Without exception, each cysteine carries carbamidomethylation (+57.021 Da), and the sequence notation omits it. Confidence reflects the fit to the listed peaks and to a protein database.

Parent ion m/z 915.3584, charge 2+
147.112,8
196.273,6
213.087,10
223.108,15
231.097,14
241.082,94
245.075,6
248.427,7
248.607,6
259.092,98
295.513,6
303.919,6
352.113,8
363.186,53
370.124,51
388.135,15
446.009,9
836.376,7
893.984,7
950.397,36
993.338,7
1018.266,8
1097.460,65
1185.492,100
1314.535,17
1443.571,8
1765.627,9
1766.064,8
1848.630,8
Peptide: EEEEESFDEDEVSEK (confidence 0.90)
Mods: none | Mass error: +0.7 ppm | Cleavages seen: 6 of 14 | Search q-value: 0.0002 | Organism: Caenorhabditis elegans | Order not fixed by the main ion series: E4-S6, D8-V12, S13-E14
Ions assigned: y1 (147.112), y3 (363.186), y8 (950.397), y9 (1097.460), b2 (259.092), b3 (388.135), b2-H2O (241.082), b3-H2O (370.124), a2 (231.097), int DE (245.075)

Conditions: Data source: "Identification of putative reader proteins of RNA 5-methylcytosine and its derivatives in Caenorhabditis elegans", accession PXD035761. Species sampled: Caenorhabditis elegans. Enzymatic digestion was performed using trypsin. The instrument used was Q Exactive. Charge deconvolution was applied to those fragments whose charge was readable.